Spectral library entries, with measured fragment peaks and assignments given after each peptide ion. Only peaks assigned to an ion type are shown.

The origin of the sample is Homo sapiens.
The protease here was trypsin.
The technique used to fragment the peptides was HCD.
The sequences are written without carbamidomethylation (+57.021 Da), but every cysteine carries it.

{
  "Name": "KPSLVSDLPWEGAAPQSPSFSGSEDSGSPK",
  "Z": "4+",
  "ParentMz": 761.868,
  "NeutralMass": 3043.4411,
  "peaks": [[101.0715, 6, "immonium Q"], [102.0555, 6, "immonium E"], [120.0812, 46, "immonium F"], [129.0661, 4, "internal GA"], [129.1026, 18, "y1-H2O"], [147.1129, 7, "y1"], [157.0974, 11, "b3++"], [159.0919, 6, "immonium W"], [167.0818, 10, "internal PS-H2O"], [185.0924, 17, "internal PS"], [198.1239, 7, "internal PQ-CO"], [207.1132, 5, "internal SF-CO"], [216.0979, 5, "internal QS"], [226.1189, 63, "internal PQ"], [226.1550, 12, "b2"], [235.1083, 4, "internal SF"], [244.1659, 35, "y2"], [256.1447, 15, "internal PW-CO"], [258.1088, 8, "internal EGA"], [284.1398, 26, "internal PW"], [295.1406, 14, "internal PQS-H2O"], [297.1562, 5, "internal APQ"], [298.1763, 4, "b6-NH3++"], [313.1510, 59, "internal PQS"], [331.1981, 8, "y3"], [384.1880, 6, "internal APQS"], [388.2195, 6, "y4"], [397.2449, 6, "internal PSLV"], [413.1819, 24, "internal PWE"], [419.1935, 6, "internal SPSF"], [426.2701, 5, "b4"], [469.2719, 14, "b9++"], [470.2040, 11, "internal PWEG"], [475.2518, 21, "y5"], [497.2367, 7, "internal PQSPS"], [512.2473, 5, "internal DLPW"], [525.3406, 12, "b5"], [541.2408, 7, "internal PWEGA"], [562.3126, 6, "b10++"], [590.2784, 18, "y6"], [599.3040, 8, "internal PSLVSD"], [612.2783, 20, "internal PWEGAA"], [626.8331, 12, "b11++"], [632.2766, 8, "y13-H2O++"], [641.2843, 41, "y13++"], [655.3436, 15, "b12++"], [675.7941, 8, "y14-H2O++"], [684.8005, 12, "y14++"], [690.8614, 8, "b13++"], [691.3648, 9, "b13++ 13C"], [719.3207, 15, "y7"], [726.3802, 8, "b14++"], [727.3989, 31, "b7"], [788.3498, 22, "y8-H2O"], [797.3552, 35, "y16++"], [806.3533, 19, "y8"], [812.4888, 7, "a8"], [822.4700, 8, "b8-H2O"], [832.8736, 8, "y17++"], [840.4830, 100, "b8"], [845.3610, 5, "y9-H2O"], [863.3745, 61, "y9"], [932.3956, 8, "y10-H2O"], [937.5352, 4, "b9"], [950.4067, 61, "y10"], [1097.4752, 21, "y11"], [1123.6130, 19, "b10"], [1166.4913, 4, "y12-H2O"], [1184.5067, 17, "y12"], [1252.6554, 5, "b11"], [1263.5499, 9, "y13-H2O"], [1281.5593, 38, "y13"], [1350.5806, 7, "y14-H2O"], [1368.5928, 18, "y14"], [1380.7213, 6, "b13"], [1451.7555, 24, "b14"], [1593.6998, 5, "y16"]]
}
Estimated probability: 99%

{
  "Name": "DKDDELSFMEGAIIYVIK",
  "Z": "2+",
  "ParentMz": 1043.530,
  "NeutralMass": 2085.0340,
  "peaks": [[120.0814, 5, "immonium F"], [129.1029, 47, "y1-H2O"], [130.0869, 15, "y1-NH3"], [136.0763, 25, "immonium Y"], [147.1134, 38, "y1"], [226.1195, 34, "b2-H2O"], [231.0621, 6, "internal DD"], [235.1452, 7, "internal YV-CO"], [242.1871, 10, "y2-H2O"], [244.1301, 24, "b2"], [249.1609, 5, "internal IY-CO"], [260.1978, 64, "y2"], [263.1401, 12, "internal YV"], [277.1561, 10, "internal IY"], [341.1468, 14, "b3-H2O"], [359.1576, 39, "b3"], [359.2665, 41, "y3"], [360.1049, 22, "internal DDE"], [376.2249, 11, "internal IYV"], [456.1754, 10, "b4-H2O"], [473.1883, 19, "internal DDEL"], [474.1855, 48, "b4"], [489.3099, 5, "internal IIYV"], [522.3311, 83, "y4"], [575.2346, 10, "a5"], [585.2167, 20, "b5-H2O"], [603.2279, 40, "b5"], [635.4150, 41, "y5"], [669.7816, 15, "b12++"], [688.3175, 26, "a6"], [698.3018, 20, "b6-H2O"], [716.3122, 63, "b6"], [726.3235, 20, "b13++"], [748.4991, 18, "y6"], [775.3506, 6, "a7"], [782.8644, 11, "b14++"], [785.3340, 15, "b7-H2O"], [803.3439, 31, "b7"], [819.5364, 8, "y7"], [864.3980, 6, "b15++"], [876.5591, 56, "y8"], [922.4153, 5, "a8"], [932.4031, 11, "b8-H2O"], [950.4135, 26, "b8"], [986.0129, 11, "y17++"], [1005.6058, 45, "y9"], [1034.5262, 20, "prec-H2O++"], [1063.4440, 6, "b9-H2O"], [1081.4546, 17, "b9"], [1136.6433, 62, "y10"], [1210.4989, 19, "b10"], [1283.7128, 56, "y11"], [1320.5511, 5, "b12-H2O"], [1338.5555, 26, "b12"], [1370.7454, 100, "y12"], [1433.6371, 6, "b13-H2O"], [1451.6429, 32, "b13"], [1483.8302, 33, "y13"], [1564.7250, 21, "b14"], [1612.8740, 13, "y14"], [1826.8662, 10, "b16"], [1842.9329, 11, "y16"]]
}
Estimated probability: 99%

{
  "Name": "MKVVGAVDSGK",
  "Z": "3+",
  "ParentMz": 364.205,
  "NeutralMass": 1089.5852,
  "peaks": [[129.1034, 55, "y1-H2O"], [130.0876, 8, "y1-NH3"], [147.1137, 26, "y1"], [186.1253, 11, "y2-H2O"], [187.1092, 3, "y2-NH3"], [204.1359, 33, "y2"], [228.1356, 4, "internal VGA"], [253.1358, 9, "y5++"], [256.1683, 5, "internal VVG"], [260.1445, 5, "b2"], [291.1685, 69, "y3"], [327.2040, 10, "internal VVGA"], [327.2398, 2, "internal KVV"], [359.2134, 9, "b3"], [388.1864, 13, "y4-H2O"], [389.1722, 4, "y4-NH3"], [406.1961, 100, "y4"], [480.2806, 3, "y10++"], [505.2643, 34, "y5"], [586.3418, 43, "b6"], [633.3231, 17, "y7"], [732.3950, 10, "y8"]]
}
Estimated probability: 99%

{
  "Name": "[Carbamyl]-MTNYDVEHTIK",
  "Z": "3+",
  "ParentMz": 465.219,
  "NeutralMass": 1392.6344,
  "peaks": [[101.1080, 3, "immonium K"], [102.0553, 20, "immonium E"], [104.0533, 5, "immonium M"], [110.0716, 24, "immonium H"], [129.1023, 100, "y1-H2O"], [130.0863, 23, "y1-NH3"], [136.0757, 28, "immonium Y"], [147.0585, 5, "a1"], [147.1127, 29, "y1"], [248.1065, 10, "a2"], [258.0901, 3, "b2-H2O"], [260.1958, 3, "y2"], [276.1014, 8, "b2"], [350.1442, 4, "internal EHT-H2O"], [361.2444, 3, "y3"], [368.1563, 3, "internal EHT"], [372.1314, 3, "b3-H2O"], [390.1422, 6, "b3"], [393.1403, 3, "internal NYD"], [480.2928, 4, "y4-H2O"], [498.3015, 5, "y4"], [553.2072, 3, "b4"], [609.3318, 3, "y5-H2O"], [627.3456, 5, "y5"], [668.2336, 3, "b5"], [726.4175, 4, "y6"], [841.4455, 6, "y7"], [1004.5037, 3, "y8"]]
}
Estimated probability: 99%

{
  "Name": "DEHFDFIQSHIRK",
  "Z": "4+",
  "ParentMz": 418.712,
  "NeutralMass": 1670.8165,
  "peaks": [[110.0718, 34, "immonium H"], [120.0812, 100, "immonium F"], [129.1026, 22, "y1-H2O"], [130.0866, 10, "y1-NH3"], [147.1130, 14, "y1"], [217.0821, 5, "a2"], [225.0986, 5, "internal SH"], [233.1651, 13, "internal FI-CO"], [235.1078, 7, "internal FD-CO"], [242.1501, 7, "internal IQ"], [249.0986, 17, "internal EH-H2O"], [251.1512, 4, "internal HI"], [261.1608, 2, "internal FI"], [263.1031, 7, "internal FD"], [267.1087, 5, "internal EH"], [277.1831, 4, "y4++"], [285.1354, 5, "internal HF"], [303.2148, 14, "y2"], [320.6984, 2, "y5++"], [364.1256, 8, "b3-H2O"], [375.7224, 13, "y6-H2O++"], [376.2166, 22, "y6-NH3++"], [382.1374, 15, "b3"], [384.7274, 4, "y6++"], [398.2888, 4, "y3-H2O"], [399.2739, 5, "y3-NH3"], [400.1622, 9, "internal HFD"], [416.2990, 22, "y3"], [441.2729, 6, "y7++"], [494.2861, 3, "internal SHIR"], [511.1937, 7, "b4-H2O"], [529.2071, 4, "b4"], [547.2322, 2, "internal HFDF"], [553.3587, 17, "y4"], [626.2237, 4, "b5-H2O"], [640.3900, 33, "y5"], [644.2322, 18, "b5"], [750.4353, 3, "y6-H2O"], [751.4282, 6, "y6-NH3"], [763.3073, 4, "a6"], [768.4493, 14, "y6"], [773.2892, 3, "b6-H2O"], [791.3051, 8, "b6"]]
}
Estimated probability: 99%